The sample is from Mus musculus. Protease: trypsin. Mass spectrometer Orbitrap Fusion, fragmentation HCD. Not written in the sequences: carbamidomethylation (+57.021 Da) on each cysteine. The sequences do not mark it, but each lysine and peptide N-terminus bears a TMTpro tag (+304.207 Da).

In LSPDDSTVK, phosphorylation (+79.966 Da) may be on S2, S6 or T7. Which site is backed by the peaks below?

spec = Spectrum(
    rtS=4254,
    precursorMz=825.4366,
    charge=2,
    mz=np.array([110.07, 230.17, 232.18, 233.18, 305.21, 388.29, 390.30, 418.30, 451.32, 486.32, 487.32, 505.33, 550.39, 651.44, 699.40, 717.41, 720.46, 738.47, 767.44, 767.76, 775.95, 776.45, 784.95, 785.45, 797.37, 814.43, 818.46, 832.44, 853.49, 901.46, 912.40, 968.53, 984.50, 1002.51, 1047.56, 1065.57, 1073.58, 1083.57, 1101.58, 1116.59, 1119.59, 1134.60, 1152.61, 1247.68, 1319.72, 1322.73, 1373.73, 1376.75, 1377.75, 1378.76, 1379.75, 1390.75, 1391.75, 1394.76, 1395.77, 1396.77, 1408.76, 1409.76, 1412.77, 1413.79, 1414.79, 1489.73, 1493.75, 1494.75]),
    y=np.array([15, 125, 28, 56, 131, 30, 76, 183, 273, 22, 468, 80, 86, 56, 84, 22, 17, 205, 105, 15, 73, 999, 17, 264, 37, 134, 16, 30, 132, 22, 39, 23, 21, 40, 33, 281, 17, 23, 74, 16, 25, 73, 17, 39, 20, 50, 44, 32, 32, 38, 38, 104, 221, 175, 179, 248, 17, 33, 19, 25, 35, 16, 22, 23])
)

S2 carries the modification: LS[+79.9663]PDDSTVK. Ion(s) y4+ at 738.47, y5+ at 853.49 and y7+ at 1065.57: match for S2, no match for S6. S2 accounts for y4+ at 738.47, y5+ at 853.49 and y7+ at 1065.57, which T7 cannot do.

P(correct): 99%
Fragment ions:
- tag ion, 305.21
- a1+, 390.30
- b1+, 418.30
- y1+, 451.32
- b2-H3PO4+, 487.32
- y2+, 550.39
- y3+, 651.44
- b4-H3PO4+, 699.40
- y4-H2O+, 720.46
- y4+, 738.47
- precursor-H3PO4++, 776.45
- b4+, 797.37
- b5-H3PO4+, 814.43
- y5+, 853.49
- b6-H3PO4+, 901.46
- b5+, 912.40
- y6+, 968.53
- b7-H3PO4+, 1002.51
- y7-H2O+, 1047.56
- y7+, 1065.57
- b8-H3PO4+, 1101.58
- y8-H3PO4+, 1134.60